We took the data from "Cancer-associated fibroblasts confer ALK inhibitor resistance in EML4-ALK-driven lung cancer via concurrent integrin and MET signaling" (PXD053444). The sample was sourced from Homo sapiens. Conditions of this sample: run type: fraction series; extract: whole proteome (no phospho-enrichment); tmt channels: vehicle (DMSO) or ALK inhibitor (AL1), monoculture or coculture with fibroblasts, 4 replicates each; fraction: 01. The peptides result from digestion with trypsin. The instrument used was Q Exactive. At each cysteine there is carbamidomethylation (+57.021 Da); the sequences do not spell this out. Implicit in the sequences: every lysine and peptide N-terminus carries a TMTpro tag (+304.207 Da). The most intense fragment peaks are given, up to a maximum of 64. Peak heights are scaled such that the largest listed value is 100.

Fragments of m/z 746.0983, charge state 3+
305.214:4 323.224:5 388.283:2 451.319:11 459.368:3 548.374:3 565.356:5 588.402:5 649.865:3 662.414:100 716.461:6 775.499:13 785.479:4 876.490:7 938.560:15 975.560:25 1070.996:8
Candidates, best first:
1. ALVQCVHSVYIPNK: 99%
PTMs: only the fixed ones
Theoretical neutral mass: 2235.2695 Da
Intensity explained: 88%
Species: Homo sapiens
Observed mass: 2235.273 Da
Order taken from the database: A1-V3, H7-V9
Annotation:
y1 451.319
y2 565.356
y3 662.414
y4 775.499
y5 938.560
b3 588.402
b4 716.461
b5 876.490
b6 975.560
b9^2 649.865
tag ion 305.214